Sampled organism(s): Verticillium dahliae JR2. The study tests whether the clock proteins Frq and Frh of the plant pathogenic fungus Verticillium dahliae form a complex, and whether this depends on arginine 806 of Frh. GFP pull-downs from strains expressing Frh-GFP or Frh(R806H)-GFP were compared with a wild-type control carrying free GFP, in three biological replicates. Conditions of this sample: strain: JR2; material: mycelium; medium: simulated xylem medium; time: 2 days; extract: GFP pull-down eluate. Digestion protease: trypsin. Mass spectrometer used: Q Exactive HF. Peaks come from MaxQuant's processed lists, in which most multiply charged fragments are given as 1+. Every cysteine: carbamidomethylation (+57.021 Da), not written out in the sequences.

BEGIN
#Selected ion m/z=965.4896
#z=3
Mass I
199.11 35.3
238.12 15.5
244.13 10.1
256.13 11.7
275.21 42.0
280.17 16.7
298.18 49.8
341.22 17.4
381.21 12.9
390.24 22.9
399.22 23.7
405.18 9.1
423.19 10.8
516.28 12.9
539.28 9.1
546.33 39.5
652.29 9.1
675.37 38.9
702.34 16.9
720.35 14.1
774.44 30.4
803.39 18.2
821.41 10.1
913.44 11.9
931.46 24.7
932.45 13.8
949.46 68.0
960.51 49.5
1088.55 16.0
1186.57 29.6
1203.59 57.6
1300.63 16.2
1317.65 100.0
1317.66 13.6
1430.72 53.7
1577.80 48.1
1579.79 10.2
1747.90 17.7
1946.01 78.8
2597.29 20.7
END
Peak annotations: 275.21 -> y2+ +KK | 390.24 -> y3+ +D | 546.33 -> y5+ +GV | 675.37 -> y6+ +E | 774.44 -> y7+ +V | 960.51 -> y8+ +W | 1203.59 -> y10+ +NE | 1317.65 -> y11+ +N | 1430.72 -> y12+ +I | 1747.90 -> y15+ +GLF | 1946.01 -> y17+ +PT | 2597.29 -> y23+ | 199.11 -> b2+ +TP | 298.18 -> b3+ +V | 399.22 -> b4+ +T | 720.35 -> b7+ +GTY | 821.41 -> b8+ +T | 949.46 -> b9+ +Q | 1317.66 -> b13+ | 280.17 -> b3-H2O+ | 381.21 -> b4-H2O+ | 539.28 -> b6-H2O+ | 702.34 -> b7-H2O+ | 803.39 -> b8-H2O+ | 931.46 -> b9-H2O+ | 932.45 -> b9-NH3+ | 1186.57 -> b12-H2O+ | 1300.63 -> b13-NH3+ | 238.12 -> int. PTG-H2O | 244.13 -> int. DK | 256.13 -> int. PTG | 423.19 -> int. TGTY | 516.28 -> int. PTGLF
Proposed peptide: TPVTGTYTQPTGLFINNEWVEGVDKK
Match confidence: fairly high
Alternatives: PTVTGTYTQPTGLFINNEWVEGVDKK (very low)
Two adjacent residues could be the other way round.
Modifications: none
Theoretical neutral mass: 2893.4498 Da
Precursor error: -1.0 ppm
Intensity explained: 89%
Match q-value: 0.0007
Protein match: Aldehyde dehydrogenase (BJF96_g7982, A0A2J8BVM0)
Residues: 9-34
Species: Verticillium dahliae
Precursor neutral mass: 2893.447 Da
Residues the ladder does not order: T1-P2, G5-Y7, P10-T11, G12-L13, N17-E18, G22-V23